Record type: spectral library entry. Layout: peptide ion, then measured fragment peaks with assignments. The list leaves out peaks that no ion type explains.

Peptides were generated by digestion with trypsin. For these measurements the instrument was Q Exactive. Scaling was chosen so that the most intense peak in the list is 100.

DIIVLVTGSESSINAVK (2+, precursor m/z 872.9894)
mass_to_charge 991.490, rel_int 17, label y10
mass_to_charge 718.410, rel_int 8, label y7
mass_to_charge 554.354, rel_int 14, label b5
mass_to_charge 441.270, rel_int 57, label b4
mass_to_charge 431.264, rel_int 12, label y4
mass_to_charge 342.203, rel_int 100, label b3
mass_to_charge 258.145, rel_int 5, label VTG internal
mass_to_charge 246.182, rel_int 9, label y2
mass_to_charge 229.118, rel_int 95, label b2
mass_to_charge 228.135, rel_int 8, label IN internal
mass_to_charge 213.159, rel_int 24, label IV internal
mass_to_charge 201.123, rel_int 49, label a2
mass_to_charge 185.165, rel_int 21, label IV-CO internal
mass_to_charge 147.113, rel_int 9, label y1
mass_to_charge 130.087, rel_int 6, label y1-NH3
mass_to_charge 129.102, rel_int 20, label y1-H2O
Match confidence: 99%

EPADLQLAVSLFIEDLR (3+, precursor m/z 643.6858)
mass_to_charge 992.541, rel_int 21, label y8
mass_to_charge 792.418, rel_int 27, label y6
mass_to_charge 654.310, rel_int 13, label b6
mass_to_charge 645.356, rel_int 26, label y5
mass_to_charge 532.270, rel_int 19, label y4
mass_to_charge 508.240, rel_int 24, label b5-H2O
mass_to_charge 395.156, rel_int 39, label b4-H2O
mass_to_charge 357.178, rel_int 9, label DLQ internal
mass_to_charge 288.204, rel_int 100, label y2
mass_to_charge 261.161, rel_int 9, label LF internal
mass_to_charge 233.165, rel_int 20, label LF-CO internal
mass_to_charge 209.092, rel_int 7, label b2-H2O
mass_to_charge 201.124, rel_int 10, label SL internal
mass_to_charge 175.119, rel_int 20, label y1
mass_to_charge 173.127, rel_int 7, label SL-CO internal
mass_to_charge 120.080, rel_int 59, label immonium F
Match confidence: 99%